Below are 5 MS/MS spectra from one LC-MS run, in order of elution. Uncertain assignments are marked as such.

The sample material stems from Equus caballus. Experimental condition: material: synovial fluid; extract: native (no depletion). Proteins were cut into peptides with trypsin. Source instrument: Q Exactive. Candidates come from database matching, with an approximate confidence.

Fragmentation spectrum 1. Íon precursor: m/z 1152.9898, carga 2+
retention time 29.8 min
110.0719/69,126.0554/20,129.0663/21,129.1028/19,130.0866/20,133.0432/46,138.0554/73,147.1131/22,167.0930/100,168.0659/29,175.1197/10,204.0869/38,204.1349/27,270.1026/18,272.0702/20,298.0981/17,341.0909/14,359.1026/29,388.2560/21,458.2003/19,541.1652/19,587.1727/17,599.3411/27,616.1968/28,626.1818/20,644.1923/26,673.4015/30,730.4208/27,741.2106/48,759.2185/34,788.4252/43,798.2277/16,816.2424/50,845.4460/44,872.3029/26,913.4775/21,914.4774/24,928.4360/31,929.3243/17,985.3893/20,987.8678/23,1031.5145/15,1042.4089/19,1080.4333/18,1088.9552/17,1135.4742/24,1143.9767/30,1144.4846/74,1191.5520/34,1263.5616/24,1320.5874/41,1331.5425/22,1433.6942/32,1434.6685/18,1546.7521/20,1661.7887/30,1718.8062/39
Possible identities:
- EC[Carbamidomethyl]C[Carbamidomethyl]HGDLLEC[Carbamidomethyl]AD[Carbamidomethyl]DRADLAK - 25%
- EC[Carbamidomethyl]C[Carbamidomethyl]HGDLLEC[Carbamidomethyl]ADD[Carbamidomethyl]RADLAK - 20%
- EC[Carbamidomethyl]C[Carbamidomethyl]HGDLLEC[Carbamidomethyl]ADDRAD[Carbamidomethyl]LAK - 20%
Matched peaks, assuming the first:
  110.0719 H immonium
  129.1028 y(1)-H2O+
  130.0866 y(1)-NH3+
  133.0432 C(cam) immonium
  147.1131 y(1)+
  270.1026 int(C[Carbamidomethyl]H-CO)
  272.0702 b(2)-H2O+
  298.0981 int(C[Carbamidomethyl]H)
  458.2003 int(DRAD)
  587.1727 b(4)+
  616.1968 a(5)+
  626.1818 b(5)-H2O+
  644.1923 b(5)+
  673.4015 y(6)+
  741.2106 b(6)-H2O+
  759.2185 b(6)+
  788.4252 y(7)+
  872.3029 b(7)+
  928.4360 y(16)++
  985.3893 b(8)+
  987.8678 b(16)++
  1031.5145 y(9)+
  1143.9767 prec-H2O++
  1144.4846 prec-NH3++
  1191.5520 y(10)+
  1320.5874 y(11)+
  1546.7521 y(13)+
  1661.7887 y(14)+
  1718.8062 y(15)+

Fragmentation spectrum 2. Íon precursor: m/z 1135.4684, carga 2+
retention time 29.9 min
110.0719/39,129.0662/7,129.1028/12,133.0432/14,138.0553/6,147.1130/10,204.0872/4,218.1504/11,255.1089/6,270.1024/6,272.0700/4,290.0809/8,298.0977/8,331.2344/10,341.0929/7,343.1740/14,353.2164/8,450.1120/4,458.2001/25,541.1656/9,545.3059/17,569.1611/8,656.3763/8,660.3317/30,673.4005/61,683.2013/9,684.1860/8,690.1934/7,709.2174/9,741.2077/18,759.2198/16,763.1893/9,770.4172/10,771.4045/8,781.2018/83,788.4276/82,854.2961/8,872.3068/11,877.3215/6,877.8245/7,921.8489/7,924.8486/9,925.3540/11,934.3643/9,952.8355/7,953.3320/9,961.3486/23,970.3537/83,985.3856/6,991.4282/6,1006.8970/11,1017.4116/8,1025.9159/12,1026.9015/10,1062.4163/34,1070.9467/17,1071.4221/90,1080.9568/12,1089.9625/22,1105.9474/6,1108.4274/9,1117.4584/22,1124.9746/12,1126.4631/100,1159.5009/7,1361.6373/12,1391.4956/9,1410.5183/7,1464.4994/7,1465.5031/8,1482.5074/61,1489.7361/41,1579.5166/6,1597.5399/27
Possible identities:
- EC[Carbamidomethyl]C[Carbamidomethyl]HGDLLEC[Carbamidomethyl]ADDRADLAK with a sodium ion in place of a proton (+21.982 Da); the site is not settled - 90%
Matched peaks:
  110.0719 H immonium
  129.1028 y(1)-H2O+
  133.0432 C(cam) immonium
  147.1130 y(1)+
  218.1504 y(2)+
  270.1024 int(C[Carbamidomethyl]H-CO)
  272.0700 b(2)-H2O+
  290.0809 b(2)+
  298.0977 int(C[Carbamidomethyl]H)
  331.2344 y(3)+
  343.1740 int(DRA)
  450.1120 b(3)+
  458.2001 int(ADDR)
  569.1611 b(4)-H2O+
  656.3763 y(6)-NH3+
  673.4005 y(6)+
  741.2077 b(6)-H2O+
  759.2198 b(6)+
  770.4172 y(7)-H2O+
  771.4045 y(7)-NH3+
  788.4276 y(7)+
  854.2961 b(7)-H2O+
  872.3068 b(7)+
  877.3215 b(14)++
  877.8245 b(14)++ isotope
  961.3486 b(16)-H2O++
  970.3537 b(16)++
  985.3856 b(8)+
  1026.9015 b(17)++
  1062.4163 b(18)++
  1070.9467 y(18)++
  1126.4631 prec-H2O++
  1464.4994 b(12)-H2O+
  1465.5031 b(12)-H2O+ isotope
  1482.5074 b(12)+
  1579.5166 b(13)-H2O+
  1597.5399 b(13)+

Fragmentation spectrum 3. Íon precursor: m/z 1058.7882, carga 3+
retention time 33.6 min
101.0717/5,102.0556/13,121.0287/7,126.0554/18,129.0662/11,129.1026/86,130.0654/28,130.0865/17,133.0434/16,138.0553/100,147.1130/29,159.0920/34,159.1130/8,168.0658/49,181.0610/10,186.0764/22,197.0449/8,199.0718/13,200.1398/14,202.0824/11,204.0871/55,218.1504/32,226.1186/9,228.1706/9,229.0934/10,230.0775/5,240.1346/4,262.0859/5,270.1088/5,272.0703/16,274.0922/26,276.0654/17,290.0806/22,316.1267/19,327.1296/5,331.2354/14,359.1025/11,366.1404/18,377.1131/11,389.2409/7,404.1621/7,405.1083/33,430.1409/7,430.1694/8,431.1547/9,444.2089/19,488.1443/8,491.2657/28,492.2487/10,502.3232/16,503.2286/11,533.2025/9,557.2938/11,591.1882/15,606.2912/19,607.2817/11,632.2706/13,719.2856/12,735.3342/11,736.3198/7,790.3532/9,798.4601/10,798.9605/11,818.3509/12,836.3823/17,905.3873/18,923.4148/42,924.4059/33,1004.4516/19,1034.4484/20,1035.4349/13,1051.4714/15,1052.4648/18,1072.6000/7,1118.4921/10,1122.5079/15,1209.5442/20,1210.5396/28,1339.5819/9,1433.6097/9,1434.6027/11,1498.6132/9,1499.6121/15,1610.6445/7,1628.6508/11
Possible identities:
- VKC[Carbamidomethyl]DEWSVNSGGNIEC[Carbamidomethyl]ESAQSTEDC[Carbamidomethyl]IAK as its M+1 isotope - 60%
- VKC[Carbamidomethyl]DEWSVNSGGN[Deamidated]IEC[Carbamidomethyl]ESAQSTEDC[Carbamidomethyl]IAK - 15%
Matched peaks, assuming the first:
  101.0717 Q immonium
  102.0556 E immonium
  129.1026 y(1)-H2O+
  130.0865 y(1)-NH3+
  133.0434 C(cam) immonium
  147.1130 y(1)+
  159.0920 W immonium
  200.1398 y(2)-H2O+
  202.0824 int(SGG)
  218.1504 y(2)+
  228.1706 b(2)+
  229.0934 int(GGN)
  316.1267 int(NSGG)
  331.2354 y(3)+
  359.1025 int(C[Carbamidomethyl]ES-H2O)
  377.1131 int(C[Carbamidomethyl]ES)
  404.1621 int(KC[Carbamidomethyl]D)
  405.1083 int(C[Carbamidomethyl]DE)
  431.1547 int(DEW)
  491.2657 y(4)+
  503.2286 b(4)+
  533.2025 int(KC[Carbamidomethyl]DE)
  591.1882 int(C[Carbamidomethyl]DEW)
  606.2912 y(5)+
  632.2706 b(5)+
  735.3342 y(6)+
  790.3532 a(6)+
  818.3509 b(6)+
  836.3823 y(7)+
  905.3873 b(7)+
  923.4148 y(8)+
  1004.4516 b(8)+
  1034.4484 y(9)-NH3+
  1051.4714 y(9)+
  1118.4921 b(9)+
  1122.5079 y(10)+
  1209.5442 y(11)+
  1210.5396 y(11)+ isotope
  1433.6097 b(13)+
  1434.6027 b(13)+ isotope
  1498.6132 y(13)+
  1499.6121 y(13)+ isotope
  1610.6445 y(14)-NH3+

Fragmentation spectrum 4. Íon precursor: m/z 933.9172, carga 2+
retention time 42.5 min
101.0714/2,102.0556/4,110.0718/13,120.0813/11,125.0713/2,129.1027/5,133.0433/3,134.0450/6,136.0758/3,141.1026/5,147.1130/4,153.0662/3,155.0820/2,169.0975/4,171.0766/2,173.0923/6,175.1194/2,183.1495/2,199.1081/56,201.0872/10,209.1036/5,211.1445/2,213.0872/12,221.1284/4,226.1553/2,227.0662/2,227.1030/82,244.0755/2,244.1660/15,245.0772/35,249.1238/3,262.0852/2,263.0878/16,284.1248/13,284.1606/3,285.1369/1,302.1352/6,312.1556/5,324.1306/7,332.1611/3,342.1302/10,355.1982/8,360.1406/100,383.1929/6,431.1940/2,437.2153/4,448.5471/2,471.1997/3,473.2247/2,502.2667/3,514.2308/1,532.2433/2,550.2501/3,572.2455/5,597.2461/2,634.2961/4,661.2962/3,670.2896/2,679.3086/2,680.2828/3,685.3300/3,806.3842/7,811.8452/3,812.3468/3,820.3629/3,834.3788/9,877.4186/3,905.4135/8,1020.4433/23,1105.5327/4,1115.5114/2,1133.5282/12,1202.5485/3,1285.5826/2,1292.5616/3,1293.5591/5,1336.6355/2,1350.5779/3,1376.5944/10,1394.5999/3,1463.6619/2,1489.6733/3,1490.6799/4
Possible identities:
- AETFTFHADIC[Carbamidomethyl]TLPED - 99%
Share of listed intensity explained: 78%
Bonds covered: 12 of 15
Peptide ends: one end was not made by the enzyme
Matched peaks:
  102.0556 E immonium
  110.0718 H immonium
  120.0813 F immonium
  133.0433 C(cam) immonium
  134.0450 y(1)+
  173.0923 a(2)+
  183.1495 int(LP-CO)
  199.1081 int(PE-CO)
  201.0872 b(2)+
  209.1036 int(HA)
  211.1445 int(LP)
  221.1284 int(TF-CO)
  227.1030 int(PE)
  244.0755 int(C[Carbamidomethyl]T-H2O)
  245.0772 y(2)-H2O+
  249.1238 int(TF)
  262.0852 int(C[Carbamidomethyl]T)
  263.0878 y(2)+
  284.1248 b(3)-H2O+
  285.1369 int(FH)
  302.1352 b(3)+
  324.1306 int(HAD)
  342.1302 y(3)-H2O+
  360.1406 y(3)+
  431.1940 b(4)-H2O+
  437.2153 int(HADI)
  471.1997 int(FHAD)
  473.2247 y(4)+
  532.2433 b(5)-H2O+
  550.2501 b(5)+
  679.3086 b(6)-H2O+
  806.3842 a(7)+
  834.3788 b(7)+
  877.4186 a(8)+
  905.4135 b(8)+
  1020.4433 b(9)+
  1105.5327 a(10)+
  1115.5114 b(10)-H2O+
  1133.5282 b(10)+
  1293.5591 b(11)+
  1376.5944 b(12)-H2O+
  1394.5999 b(12)+
  1489.6733 b(13)-H2O+
  1490.6799 b(13)-H2O+ isotope

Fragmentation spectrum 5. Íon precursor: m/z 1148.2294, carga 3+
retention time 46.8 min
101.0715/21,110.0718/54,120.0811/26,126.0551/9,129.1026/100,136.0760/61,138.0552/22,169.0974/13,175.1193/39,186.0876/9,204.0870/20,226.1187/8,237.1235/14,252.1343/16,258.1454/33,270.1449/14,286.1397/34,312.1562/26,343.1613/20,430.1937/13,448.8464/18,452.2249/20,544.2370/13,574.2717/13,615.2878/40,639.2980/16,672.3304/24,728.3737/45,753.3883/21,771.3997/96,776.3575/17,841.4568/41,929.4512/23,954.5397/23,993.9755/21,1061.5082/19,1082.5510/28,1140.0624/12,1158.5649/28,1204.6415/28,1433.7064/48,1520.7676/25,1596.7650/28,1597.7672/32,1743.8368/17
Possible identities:
- [Carbamidomethyl]-VEGSNKVPVDPATYGQFYGGDSYIILYNYR - 70%
Matched peaks:
  101.0715 Q immonium
  120.0811 F immonium
  129.1026 a(1)+
  136.0760 Y immonium
  169.0974 int(PA)
  175.1193 y(1)+
  186.0876 int(GQ)
  252.1343 int(PAT-H2O)
  258.1454 a(2)+
  270.1449 int(PAT)
  286.1397 b(2)+
  312.1562 int(PVD)
  343.1613 b(3)+
  430.1937 b(4)+
  452.2249 y(3)+
  544.2370 b(5)+
  615.2878 y(4)+
  672.3304 b(6)+
  728.3737 y(5)+
  753.3883 b(7)-H2O+
  771.3997 b(7)+
  841.4568 y(6)+
  954.5397 y(7)+
  1082.5510 b(10)+
  1204.6415 y(9)+
  1433.7064 y(12)+
  1596.7650 y(13)+
  1597.7672 y(13)+ isotope
  1743.8368 y(14)+